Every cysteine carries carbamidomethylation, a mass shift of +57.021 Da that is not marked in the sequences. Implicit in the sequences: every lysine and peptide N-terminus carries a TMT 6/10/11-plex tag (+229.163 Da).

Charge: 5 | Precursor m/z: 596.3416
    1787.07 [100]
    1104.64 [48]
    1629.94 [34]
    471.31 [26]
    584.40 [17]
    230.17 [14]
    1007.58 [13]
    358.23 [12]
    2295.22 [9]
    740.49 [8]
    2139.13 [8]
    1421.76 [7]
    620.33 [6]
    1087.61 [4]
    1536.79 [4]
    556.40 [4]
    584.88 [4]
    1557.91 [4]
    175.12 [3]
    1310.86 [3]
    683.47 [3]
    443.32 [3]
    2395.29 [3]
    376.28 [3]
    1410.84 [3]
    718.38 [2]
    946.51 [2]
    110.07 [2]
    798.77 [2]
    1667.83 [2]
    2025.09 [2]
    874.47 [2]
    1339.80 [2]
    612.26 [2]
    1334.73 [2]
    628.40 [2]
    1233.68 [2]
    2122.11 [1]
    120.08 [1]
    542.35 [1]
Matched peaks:
mz,ion
175.12,y1
230.17,tag ion
358.23,b1
443.32,a2
471.31,b2
556.40,a3
584.40,b3
628.40,int. GVNK
683.47,b4
718.38,int. NKMD
740.49,b5
798.77,y17 3+
1007.58,y6
1087.61,y7-NH3
1104.64,y7
1233.68,y8
1310.86,b8
1334.73,y9
1421.76,y10
1536.79,y11
1667.83,y12
2025.09,y13
2122.11,y14-NH3
2139.13,y14
2295.22,y16
Peptide: QLIVGVNKMDSTEPPYSQKR - 99%
Calculated mass: 2976.6675 Da | Precursor mass error: +1.4 ppm

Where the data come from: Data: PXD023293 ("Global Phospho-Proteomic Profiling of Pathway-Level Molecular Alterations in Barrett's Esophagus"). The sample material stems from Homo sapiens. Sample details: material: esophageal biopsy; multiplexed: Barrett's esophagus, paired adjacent normal and non-Barrett's control biopsies. Proteins were digested with trypsin. Instrument | Q Exactive HF-X. Peaks come from MaxQuant's processed lists, in which most multiply charged fragments are given as 1+.